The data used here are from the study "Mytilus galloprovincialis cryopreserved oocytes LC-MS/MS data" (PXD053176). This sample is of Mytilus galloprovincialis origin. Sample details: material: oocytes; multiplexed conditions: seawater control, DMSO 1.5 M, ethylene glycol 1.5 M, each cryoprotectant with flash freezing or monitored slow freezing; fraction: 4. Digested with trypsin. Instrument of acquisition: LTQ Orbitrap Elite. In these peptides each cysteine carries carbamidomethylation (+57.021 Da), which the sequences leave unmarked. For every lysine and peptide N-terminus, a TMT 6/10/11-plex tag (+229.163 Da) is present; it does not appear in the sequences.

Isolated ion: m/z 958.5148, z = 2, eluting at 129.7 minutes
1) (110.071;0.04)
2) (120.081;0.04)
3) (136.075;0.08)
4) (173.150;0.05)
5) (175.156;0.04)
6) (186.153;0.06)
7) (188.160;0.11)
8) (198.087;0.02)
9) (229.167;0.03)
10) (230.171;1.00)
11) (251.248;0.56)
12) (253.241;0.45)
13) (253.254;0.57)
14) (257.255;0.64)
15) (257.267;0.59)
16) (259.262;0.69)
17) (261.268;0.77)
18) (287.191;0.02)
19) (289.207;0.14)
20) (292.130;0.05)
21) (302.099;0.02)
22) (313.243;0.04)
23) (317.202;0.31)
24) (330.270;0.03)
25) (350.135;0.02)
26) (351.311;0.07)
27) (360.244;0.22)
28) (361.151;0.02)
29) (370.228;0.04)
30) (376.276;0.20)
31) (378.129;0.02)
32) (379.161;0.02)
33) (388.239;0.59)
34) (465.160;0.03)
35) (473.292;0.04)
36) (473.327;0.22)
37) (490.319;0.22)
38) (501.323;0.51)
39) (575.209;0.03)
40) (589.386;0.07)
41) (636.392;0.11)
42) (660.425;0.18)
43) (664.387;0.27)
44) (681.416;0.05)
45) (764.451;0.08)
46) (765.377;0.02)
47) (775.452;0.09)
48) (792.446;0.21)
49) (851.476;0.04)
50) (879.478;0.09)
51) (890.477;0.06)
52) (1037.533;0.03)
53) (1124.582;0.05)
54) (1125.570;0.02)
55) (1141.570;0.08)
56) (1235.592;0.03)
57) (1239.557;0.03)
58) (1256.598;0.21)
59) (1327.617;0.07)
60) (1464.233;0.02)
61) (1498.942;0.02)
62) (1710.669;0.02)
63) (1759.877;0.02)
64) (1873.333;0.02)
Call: SALYQSFDDAVNK (high)
Modifications: only the fixed ones
Chemical formula: C80[13C]8H136N18[15N]2O27
Monoisotopic mass: 1915.0093 Da
Error: +3.0 ppm
Backbone bonds with an ion: 12 of 12
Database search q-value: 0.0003
Protein: Dolichyl-diphosphooligosaccharide--protein glycosyltransferase subunit 1 (MGAL_10B066712, A0A8B6DCU4)
Location: 186-198
Species: Mytilus galloprovincialis
Order not fixed by the main ion series: none
Peaks accounted for:
120.08: imm F
136.08: imm Y
230.17: whole tag
289.21: a1
302.10: internal DDA
317.20: b1
350.14: internal SFD
360.24: a2
361.15: internal YQS-H2O
370.23: b2-H2O
376.28: y1
378.13: internal FDD
379.16: internal YQS
388.24: b2
465.16: internal SFDD
473.29: y2-NH3
473.33: a3
490.32: y2
501.32: b3
589.39: y3
636.39: a4
660.43: y4
664.39: b4
764.45: a5
775.45: y5
792.45: b5
879.48: b6
890.48: y6
1124.58: y8
1141.57: b8
1256.60: b9